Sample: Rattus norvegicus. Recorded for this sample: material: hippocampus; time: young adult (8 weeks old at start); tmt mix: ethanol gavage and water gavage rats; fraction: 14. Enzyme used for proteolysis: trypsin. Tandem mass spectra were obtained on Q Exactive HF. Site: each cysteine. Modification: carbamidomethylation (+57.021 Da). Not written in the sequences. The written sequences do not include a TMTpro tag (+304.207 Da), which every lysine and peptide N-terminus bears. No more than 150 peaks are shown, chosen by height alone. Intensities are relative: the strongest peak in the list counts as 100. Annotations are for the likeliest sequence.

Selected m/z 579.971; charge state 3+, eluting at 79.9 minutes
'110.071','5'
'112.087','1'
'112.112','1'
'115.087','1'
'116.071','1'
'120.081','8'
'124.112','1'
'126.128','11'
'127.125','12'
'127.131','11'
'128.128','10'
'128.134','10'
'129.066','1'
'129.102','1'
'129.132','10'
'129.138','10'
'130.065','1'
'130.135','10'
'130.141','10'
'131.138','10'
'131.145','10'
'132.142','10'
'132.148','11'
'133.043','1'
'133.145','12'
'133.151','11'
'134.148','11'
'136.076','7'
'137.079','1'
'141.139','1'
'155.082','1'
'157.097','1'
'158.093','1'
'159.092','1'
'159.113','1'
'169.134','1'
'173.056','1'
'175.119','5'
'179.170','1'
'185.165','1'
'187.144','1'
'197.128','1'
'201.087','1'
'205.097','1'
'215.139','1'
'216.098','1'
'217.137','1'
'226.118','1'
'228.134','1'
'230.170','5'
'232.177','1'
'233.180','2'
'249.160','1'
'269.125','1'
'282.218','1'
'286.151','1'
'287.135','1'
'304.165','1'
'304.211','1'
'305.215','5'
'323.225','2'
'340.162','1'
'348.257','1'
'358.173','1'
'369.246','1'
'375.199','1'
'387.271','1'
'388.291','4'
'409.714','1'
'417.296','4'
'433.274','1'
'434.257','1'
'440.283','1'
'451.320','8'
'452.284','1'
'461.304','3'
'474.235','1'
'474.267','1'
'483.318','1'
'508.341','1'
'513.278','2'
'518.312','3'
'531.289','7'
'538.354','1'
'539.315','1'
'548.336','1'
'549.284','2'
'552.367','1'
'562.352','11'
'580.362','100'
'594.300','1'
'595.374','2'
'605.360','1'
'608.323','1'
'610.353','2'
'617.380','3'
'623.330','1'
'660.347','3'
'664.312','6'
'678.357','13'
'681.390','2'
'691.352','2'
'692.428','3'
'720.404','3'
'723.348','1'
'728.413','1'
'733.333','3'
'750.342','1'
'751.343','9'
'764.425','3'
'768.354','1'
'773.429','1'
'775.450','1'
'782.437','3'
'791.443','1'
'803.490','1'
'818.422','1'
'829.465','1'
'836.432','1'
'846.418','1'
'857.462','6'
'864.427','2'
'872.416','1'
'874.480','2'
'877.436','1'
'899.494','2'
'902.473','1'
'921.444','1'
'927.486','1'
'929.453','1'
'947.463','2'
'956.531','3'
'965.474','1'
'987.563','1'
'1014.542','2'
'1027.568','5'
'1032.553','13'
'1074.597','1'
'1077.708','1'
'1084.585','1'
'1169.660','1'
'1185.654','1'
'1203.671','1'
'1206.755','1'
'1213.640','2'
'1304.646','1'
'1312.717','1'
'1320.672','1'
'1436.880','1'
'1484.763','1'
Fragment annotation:
ion	m/z
y1	175.119
y2	304.165
y3	375.199
y4	474.267
y5	531.289
y6	678.357
y7	791.443
y8	874.480
y9	987.563
y10	1074.597
y12	1304.646
b1	434.257
b2	549.284
b3	664.312
b4	751.343
b5	864.427
b6	947.463
y1-NH3	158.093
y2-H2O	286.151
y2-NH3	287.135
y3-NH3	358.173
y5-H2O	513.278
y6-H2O	660.347
y7-H2O	773.429
b4-H2O	733.333
b5-H2O	846.418
b6-H2O	929.453
a4	723.348
a5	836.432
internal-GVA	228.134
immonium R-NH3	112.087
immonium F	120.081
tag ion	305.215
reporter ion	126.128
reporter ion	127.125
reporter ion	127.131
reporter ion	128.128
reporter ion	128.134
reporter ion	129.132
reporter ion	129.138
reporter ion	130.135
reporter ion	130.141
reporter ion	131.138
reporter ion	131.145
reporter ion	132.142
reporter ion	132.148
reporter ion	133.145
reporter ion	133.151
reporter ion	134.148
Peptide candidates:
#1 EDDSLT[Dehydrated]IFGVAER: 0.90
PTMs: dehydration on T6
Monoisotopic mass: 1736.8906 Da
Explained intensity: 49%
Taxon: Rattus norvegicus
Order not shown by the fragments: none